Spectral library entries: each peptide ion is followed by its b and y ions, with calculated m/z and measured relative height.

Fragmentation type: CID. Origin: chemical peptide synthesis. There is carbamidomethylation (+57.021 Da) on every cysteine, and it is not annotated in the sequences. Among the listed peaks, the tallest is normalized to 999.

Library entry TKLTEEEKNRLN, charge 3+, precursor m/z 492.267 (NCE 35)
* 222.644/1 b4^2+
* 230.150/99 b2
* 246.145/6 y2
* 258.648/2 y4^2+
* 287.166/1 b5^2+
* 322.696/24 y5^2+
* 343.234/43 b3
* 387.217/128 y6^2+
* 402.246/9 y3
* 416.208/7 b7^2+
* 444.282/19 b4
* 451.738/63 y7^2+
* 516.259/89 y8^2+
* 516.289/89 y4
* 537.277/6 b9^2+
* 566.783/230 y9^2+
* 573.324/26 b5
* 615.328/166 b10^2+
* 623.325/999 y10^2+
* 644.384/23 y5
* 671.870/62 b11^2+
* 687.373/47 y11^2+
* 702.367/51 b6
* 773.426/14 y6
* 831.409/15 b7
* 902.469/4 y7
* 959.504/1 b8
* 1031.512/2 y8
* 1132.559/1 y9

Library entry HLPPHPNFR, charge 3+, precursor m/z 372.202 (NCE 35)
* 126.079/1 b2^2+
* 175.119/48 y1
* 223.132/219 b4^2+
* 251.150/450 b2
* 267.145/714 y4^2+
* 291.661/435 b5^2+
* 322.187/77 y2
* 335.675/243 y5^2+
* 340.187/29 b6^2+
* 348.203/50 b3
* 384.201/71 y6^2+
* 397.209/34 b7^2+
* 432.727/999 y7^2+
* 436.230/77 y3
* 445.256/373 b4
* 470.743/49 b8^2+
* 489.269/282 y8^2+
* 533.283/778 y4
* 582.315/157 b5
* 670.342/18 y5
* 767.395/32 y6

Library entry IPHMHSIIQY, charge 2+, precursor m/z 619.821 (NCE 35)
* 182.081/14 y1
* 211.144/24 b2
* 310.140/121 y2
* 348.203/10 b3
* 352.171/6 b6^2+
* 408.713/19 b7^2+
* 423.224/58 y3
* 446.223/2 y7^2+
* 465.255/69 b8^2+
* 479.243/8 b4
* 514.753/272 y8^2+
* 529.284/999 b9^2+
* 536.308/6 y4
* 563.279/79 y9^2+
* 703.334/16 b6
* 760.399/10 y6
* 816.419/114 b7
* 891.439/43 y7
* 929.503/263 b8
* 1028.498/20 y8
* 1057.561/27 b9
* 1125.551/4 y9

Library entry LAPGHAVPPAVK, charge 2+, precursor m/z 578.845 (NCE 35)
* 185.128/3 b2
* 246.181/7 y2
* 274.153/1 b6^2+
* 282.181/2 b3
* 317.218/4 y3
* 339.203/3 b4
* 341.218/1 y7^2+
* 372.214/1 b8^2+
* 409.748/124 y8^2+
* 414.271/11 y4
* 420.740/4 b9^2+
* 438.259/11 y9^2+
* 456.259/9 b10^2+
* 476.262/23 b5
* 486.785/999 y10^2+
* 505.793/10 b11^2+
* 511.324/129 y5
* 522.303/52 y11^2+
* 547.299/37 b6
* 610.392/48 y6
* 646.367/76 b7
* 681.429/62 y7
* 743.420/9 b8
* 818.488/13 y8
* 840.473/15 b9
* 875.510/12 y9
* 911.510/10 b10
* 972.562/24 y10
* 1010.578/23 b11
* 1043.600/1 y11

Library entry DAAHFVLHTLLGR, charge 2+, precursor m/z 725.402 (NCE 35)
* 232.140/44 y2
* 258.108/5 b3
* 321.156/1 b6^2+
* 345.224/56 y3
* 395.167/307 b4
* 405.253/12 y7^2+
* 446.227/3 b8^2+
* 458.309/100 y4
* 496.751/16 b9^2+
* 528.322/79 y9^2+
* 542.236/499 b5
* 553.293/25 b10^2+
* 559.356/317 y5
* 596.851/999 y10^2+
* 609.835/33 b11^2+
* 632.370/287 y11^2+
* 638.346/18 b12^2+
* 641.304/530 b6
* 667.888/661 y12^2+
* 696.415/824 y6
* 754.388/342 b7
* 809.499/921 y7
* 891.447/198 b8
* 908.568/994 y8
* 992.495/64 b9
* 1055.636/914 y9
* 1105.579/45 b10
* 1192.695/54 y10
* 1218.663/105 b11
* 1263.732/6 y11
* 1275.684/31 b12

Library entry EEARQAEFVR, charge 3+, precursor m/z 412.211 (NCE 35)
* 175.119/72 y1
* 211.132/76 y3^2+
* 243.619/2 b4^2+
* 259.092/11 b2
* 274.187/139 y2
* 275.653/79 y4^2+
* 307.648/3 b5^2+
* 311.171/107 y5^2+
* 330.130/13 b3
* 343.167/11 b6^2+
* 375.201/71 y6^2+
* 407.688/5 b7^2+
* 421.256/953 y3
* 453.251/146 y7^2+
* 486.231/15 b4
* 488.770/108 y8^2+
* 530.757/3 b9^2+
* 550.298/999 y4
* 553.291/3 y9^2+
* 614.289/1 b5
* 621.336/120 y5
* 685.326/1 b6
* 749.394/13 y6
* 961.437/1 b8

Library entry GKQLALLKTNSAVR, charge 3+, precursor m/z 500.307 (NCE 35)
* 173.116/206 y3^2+
* 175.119/58 y1
* 186.124/160 b2
* 214.137/5 b4^2+
* 274.187/19 y2
* 306.197/13 b6^2+
* 314.182/94 b3
* 324.177/20 y6^2+
* 345.224/31 y3
* 362.739/9 b7^2+
* 388.225/134 y7^2+
* 427.266/99 b4
* 432.257/117 y4
* 444.767/148 y8^2+
* 477.311/92 b9^2+
* 534.332/20 b10^2+
* 536.827/457 y10^2+
* 546.299/120 y5
* 593.369/777 y11^2+
* 611.388/91 b6
* 613.367/20 b12^2+
* 647.347/337 y6
* 657.399/999 y12^2+
* 662.901/22 b13^2+
* 721.446/14 y13^2+
* 724.472/167 b7
* 775.442/81 y7
* 852.567/50 b8
* 888.526/30 y8
* 953.614/1 b9
* 1001.610/7 y9
* 1067.657/1 b10
* 1072.647/8 y10

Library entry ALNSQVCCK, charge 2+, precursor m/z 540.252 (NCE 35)
* 185.128/185 b2
* 299.171/169 b3
* 307.143/231 y2
* 347.654/3 y5^2+
* 386.203/134 b4
* 391.170/20 y6^2+
* 448.192/999 y7^2+
* 467.174/999 y3
* 504.734/133 y8^2+
* 514.262/438 b5
* 566.242/984 y4
* 613.330/440 b6
* 694.301/325 y5
* 773.361/108 b7
* 781.333/713 y6
* 895.376/987 y7
* 933.392/99 b8
* 1008.460/2 y8